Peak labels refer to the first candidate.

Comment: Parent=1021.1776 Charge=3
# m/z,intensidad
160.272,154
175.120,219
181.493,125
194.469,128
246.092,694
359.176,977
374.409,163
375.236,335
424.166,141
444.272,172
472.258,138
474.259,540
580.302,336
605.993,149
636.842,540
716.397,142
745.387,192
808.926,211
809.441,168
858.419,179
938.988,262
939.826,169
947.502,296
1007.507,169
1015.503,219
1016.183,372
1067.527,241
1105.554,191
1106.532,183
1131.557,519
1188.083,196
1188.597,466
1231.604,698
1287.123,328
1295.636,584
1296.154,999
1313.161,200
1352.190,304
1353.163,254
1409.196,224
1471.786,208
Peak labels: [(175.120, "y1"), (375.236, "y3"), (947.502, "y8"), (474.259, "y8++"), (580.302, "y10++"), (636.842, "y11++"), (808.926, "y14++"), (1188.083, "y20++"), (1231.604, "y21++"), (1295.636, "y22++"), (1352.190, "y23++"), (246.092, "b2"), (359.176, "b3"), (472.258, "b4"), (1131.557, "b19++"), (1287.123, "y22-NH3++"), (1015.503, "precursor-NH3+++")]
Match: MNLIQSLEQEQMKTDIPDFRPGDTVR
Confidence in the match: 90%
Modifications: none
Chemical formula: C130H213N37O44S2
Explained intensity: 56%
Observed mass: 3060.511 Da

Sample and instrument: Source organism: Desulfofundulus sp. TPOSR. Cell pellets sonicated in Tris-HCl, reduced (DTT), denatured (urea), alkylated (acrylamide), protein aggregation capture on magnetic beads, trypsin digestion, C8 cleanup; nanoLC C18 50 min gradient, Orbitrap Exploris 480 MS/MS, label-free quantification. Sample details: strain: TPOSR (DSM 110707); genome: GCF_011393055.1; material: cells; treatment: lactate (20 mM) as electron donor; time: mid-exponential phase. The enzyme used for digestion was trypsin. For these measurements the instrument was Orbitrap Exploris 480 and fragmentation was done by HCD.